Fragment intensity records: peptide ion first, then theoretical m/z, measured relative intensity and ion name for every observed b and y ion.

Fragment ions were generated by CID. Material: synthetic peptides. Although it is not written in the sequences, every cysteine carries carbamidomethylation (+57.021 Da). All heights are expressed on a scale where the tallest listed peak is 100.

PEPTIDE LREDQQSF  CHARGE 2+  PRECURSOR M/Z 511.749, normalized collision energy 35
moz: 166.0863 | y: 26 | assignment: y1; moz: 253.1183 | y: 47 | assignment: y2; moz: 270.1924 | y: 7 | assignment: b2; moz: 321.6639 | y: 1 | assignment: b5(2+);
moz: 381.1768 | y: 10 | assignment: y3; moz: 385.6932 | y: 8 | assignment: b6(2+); moz: 399.2350 | y: 4 | assignment: b3; moz: 429.2092 | y: 100 | assignment: b7(2+);
moz: 455.2067 | y: 2 | assignment: y7(2+); moz: 624.2624 | y: 2 | assignment: y5; moz: 642.3206 | y: 17 | assignment: b5; moz: 753.3050 | y: 8 | assignment: y6;
moz: 770.3792 | y: 65 | assignment: b6; moz: 857.4112 | y: 47 | assignment: b7

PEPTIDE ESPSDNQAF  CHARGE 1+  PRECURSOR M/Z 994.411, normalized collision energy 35
moz: 479.2249 | y: 2 | assignment: y4; moz: 594.2518 | y: 1 | assignment: y5; moz: 630.2366 | y: 3 | assignment: b6; moz: 758.2952 | y: 12 | assignment: b7;
moz: 778.3366 | y: 100 | assignment: y7; moz: 829.3323 | y: 22 | assignment: b8

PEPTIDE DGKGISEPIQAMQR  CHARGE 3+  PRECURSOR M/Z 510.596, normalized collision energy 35
moz: 175.1190 | y: 8 | assignment: y1; moz: 217.6126 | y: 4 | assignment: y3(2+); moz: 253.1312 | y: 3 | assignment: y4(2+); moz: 301.1506 | y: 5 | assignment: b3;
moz: 303.1775 | y: 10 | assignment: y2; moz: 317.1605 | y: 31 | assignment: y5(2+); moz: 344.1690 | y: 4 | assignment: b7(2+); moz: 358.1721 | y: 2 | assignment: b4;
moz: 373.7025 | y: 16 | assignment: y6(2+); moz: 392.6954 | y: 73 | assignment: b8(2+); moz: 422.2289 | y: 89 | assignment: y7(2+); moz: 434.2180 | y: 29 | assignment: y3;
moz: 449.2375 | y: 78 | assignment: b9(2+); moz: 471.2562 | y: 100 | assignment: b5; moz: 486.7502 | y: 8 | assignment: y8(2+); moz: 505.2551 | y: 72 | assignment: y4;
moz: 530.2662 | y: 27 | assignment: y9(2+); moz: 548.7853 | y: 33 | assignment: b11(2+); moz: 558.2882 | y: 7 | assignment: b6; moz: 586.8082 | y: 9 | assignment: y10(2+);
moz: 614.3055 | y: 10 | assignment: b12(2+); moz: 615.3190 | y: 7 | assignment: y11(2+); moz: 633.3137 | y: 98 | assignment: y5; moz: 678.3348 | y: 18 | assignment: b13(2+);
moz: 679.3665 | y: 7 | assignment: y12(2+); moz: 687.3308 | y: 45 | assignment: b7; moz: 746.3978 | y: 8 | assignment: y6; moz: 784.3835 | y: 9 | assignment: b8;
moz: 843.4506 | y: 6 | assignment: y7; moz: 897.4677 | y: 22 | assignment: b9; moz: 1025.5262 | y: 2 | assignment: b10

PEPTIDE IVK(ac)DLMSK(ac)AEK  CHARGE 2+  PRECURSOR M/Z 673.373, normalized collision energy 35
moz: 213.1598 | y: 5 | assignment: b2; moz: 276.1554 | y: 5 | assignment: y2; moz: 347.1925 | y: 14 | assignment: y3; moz: 371.7120 | y: 2 | assignment: b6(2+);
moz: 383.2653 | y: 25 | assignment: b3; moz: 482.2444 | y: 2 | assignment: y8(2+); moz: 498.2922 | y: 12 | assignment: b4; moz: 500.2808 | y: 1 | assignment: b8(2+);
moz: 517.2980 | y: 17 | assignment: y4; moz: 535.7994 | y: 2 | assignment: b9(2+); moz: 567.2972 | y: 100 | assignment: y9(2+); moz: 600.3207 | y: 3 | assignment: b10(2+);
moz: 604.3301 | y: 56 | assignment: y5; moz: 611.3763 | y: 20 | assignment: b5; moz: 616.8314 | y: 22 | assignment: y10(2+); moz: 735.3705 | y: 41 | assignment: y6;
moz: 742.4167 | y: 26 | assignment: b6; moz: 829.4488 | y: 7 | assignment: b7; moz: 848.4546 | y: 21 | assignment: y7; moz: 963.4816 | y: 69 | assignment: y8;
moz: 999.5543 | y: 11 | assignment: b8; moz: 1070.5914 | y: 13 | assignment: b9; moz: 1133.5870 | y: 46 | assignment: y9; moz: 1199.6340 | y: 19 | assignment: b10

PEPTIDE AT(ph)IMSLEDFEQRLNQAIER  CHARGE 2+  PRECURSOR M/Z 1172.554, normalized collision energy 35
moz: 488.2827 | y: 4 | assignment: y4; moz: 564.3176 | y: 3 | assignment: y9(2+); moz: 702.3731 | y: 88 | assignment: y11(2+); moz: 730.3842 | y: 3 | assignment: y6;
moz: 751.3233 | y: 4 | assignment: b12(2+); moz: 759.8866 | y: 17 | assignment: y12(2+); moz: 807.8653 | y: 1 | assignment: b13(2+); moz: 824.4079 | y: 4 | assignment: y13(2+);
moz: 843.4683 | y: 11 | assignment: y7; moz: 880.9500 | y: 5 | assignment: y14(2+); moz: 924.4659 | y: 16 | assignment: y15(2+); moz: 928.9161 | y: 1 | assignment: b15(2+);
moz: 941.3686 | y: 2 | assignment: b8; moz: 989.9862 | y: 38 | assignment: y16(2+); moz: 999.5694 | y: 3 | assignment: y8; moz: 1020.9766 | y: 1 | assignment: b17(2+);
moz: 1046.5282 | y: 100 | assignment: y17(2+); moz: 1088.4370 | y: 4 | assignment: b9; moz: 1127.6279 | y: 18 | assignment: y9; moz: 1137.0353 | y: 5 | assignment: y18(2+);
moz: 1217.4796 | y: 1 | assignment: b10; moz: 1256.6705 | y: 2 | assignment: y10; moz: 1403.7390 | y: 15 | assignment: y11; moz: 1501.6393 | y: 2 | assignment: b12;
moz: 1614.7234 | y: 1 | assignment: b13

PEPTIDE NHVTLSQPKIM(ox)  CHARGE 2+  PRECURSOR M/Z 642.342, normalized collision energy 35
moz: 252.1091 | y: 43 | assignment: b2; moz: 279.1373 | y: 8 | assignment: y2; moz: 316.6754 | y: 7 | assignment: y5(2+); moz: 351.1775 | y: 51 | assignment: b3;
moz: 407.2323 | y: 3 | assignment: y3; moz: 452.2252 | y: 12 | assignment: b4; moz: 503.2774 | y: 4 | assignment: b9(2+); moz: 504.2850 | y: 88 | assignment: y4;
moz: 559.8195 | y: 28 | assignment: b10(2+); moz: 565.3093 | y: 15 | assignment: b5; moz: 585.3210 | y: 12 | assignment: y10(2+); moz: 632.3436 | y: 16 | assignment: y5;
moz: 652.3413 | y: 7 | assignment: b6; moz: 719.3756 | y: 51 | assignment: y6; moz: 780.3999 | y: 32 | assignment: b7; moz: 832.4597 | y: 21 | assignment: y7;
moz: 933.5074 | y: 100 | assignment: y8; moz: 1005.5476 | y: 8 | assignment: b9; moz: 1032.5758 | y: 51 | assignment: y9; moz: 1118.6317 | y: 8 | assignment: b10

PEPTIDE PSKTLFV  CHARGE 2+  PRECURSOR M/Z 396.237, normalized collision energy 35
moz: 118.0863 | y: 10 | assignment: y1; moz: 185.0921 | y: 21 | assignment: b2; moz: 265.1547 | y: 48 | assignment: y2; moz: 304.1943 | y: 11 | assignment: y5(2+);
moz: 313.1870 | y: 16 | assignment: b3; moz: 337.6972 | y: 100 | assignment: b6(2+); moz: 347.7103 | y: 10 | assignment: y6(2+); moz: 378.2387 | y: 46 | assignment: y3;
moz: 414.2347 | y: 6 | assignment: b4; moz: 479.2864 | y: 4 | assignment: y4; moz: 527.3188 | y: 26 | assignment: b5; moz: 607.3813 | y: 27 | assignment: y5;
moz: 674.3872 | y: 54 | assignment: b6; moz: 694.4134 | y: 63 | assignment: y6

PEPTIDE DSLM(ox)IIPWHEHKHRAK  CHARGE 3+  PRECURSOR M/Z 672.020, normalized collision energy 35
moz: 316.1503 | y: 4 | assignment: b3; moz: 374.2510 | y: 5 | assignment: y3; moz: 388.7355 | y: 2 | assignment: y6(2+); moz: 453.2568 | y: 2 | assignment: y7(2+);
moz: 463.1857 | y: 14 | assignment: b4; moz: 511.3099 | y: 8 | assignment: y4; moz: 521.7863 | y: 3 | assignment: y8(2+); moz: 576.2698 | y: 16 | assignment: b5;
moz: 614.8259 | y: 9 | assignment: y9(2+); moz: 619.7974 | y: 4 | assignment: b10(2+); moz: 639.4049 | y: 17 | assignment: y5; moz: 663.3524 | y: 68 | assignment: y10(2+);
moz: 688.3268 | y: 2 | assignment: b11(2+); moz: 689.3538 | y: 6 | assignment: b6; moz: 719.8943 | y: 92 | assignment: y11(2+); moz: 752.3743 | y: 3 | assignment: b12(2+);
moz: 776.4638 | y: 100 | assignment: y6; moz: 786.4066 | y: 3 | assignment: b7; moz: 820.9037 | y: 6 | assignment: b13(2+); moz: 849.9541 | y: 82 | assignment: y13(2+);
moz: 898.9543 | y: 1 | assignment: b14(2+); moz: 905.5064 | y: 2 | assignment: y7; moz: 906.4962 | y: 7 | assignment: y14(2+); moz: 934.4728 | y: 9 | assignment: b15(2+)